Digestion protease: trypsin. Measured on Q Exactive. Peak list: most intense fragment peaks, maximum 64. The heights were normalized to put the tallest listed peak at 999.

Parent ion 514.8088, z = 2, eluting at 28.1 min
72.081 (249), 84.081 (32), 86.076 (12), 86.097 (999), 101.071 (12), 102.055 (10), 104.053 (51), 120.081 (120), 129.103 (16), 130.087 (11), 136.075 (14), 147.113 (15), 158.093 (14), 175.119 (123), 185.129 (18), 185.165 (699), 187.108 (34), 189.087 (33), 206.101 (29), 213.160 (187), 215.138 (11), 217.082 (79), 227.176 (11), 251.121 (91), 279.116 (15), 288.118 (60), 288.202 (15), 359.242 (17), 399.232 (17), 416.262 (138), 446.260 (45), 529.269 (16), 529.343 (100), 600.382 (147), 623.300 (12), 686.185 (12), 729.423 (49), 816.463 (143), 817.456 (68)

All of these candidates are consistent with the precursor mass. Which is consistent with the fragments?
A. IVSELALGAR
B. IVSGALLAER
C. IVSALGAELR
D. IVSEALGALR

D, namely IVSEALGALR. b and y ions with a match: 6 for A, 4 for B, 5 for C and 9 for D.

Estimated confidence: 0.99
Fragment annotation:
72.081: immonium V
86.097: immonium L/I
102.055: immonium E
158.093: y1-NH3
175.119: y1
185.129: internal AL
185.165: a2
187.108: internal VS
189.087: internal SE-CO
213.160: b2
217.082: internal SE
288.118: internal SEA
288.202: y2
359.242: y3
399.232: y4-NH3
416.262: y4
529.343: y5
600.382: y6
729.423: y7
816.463: y8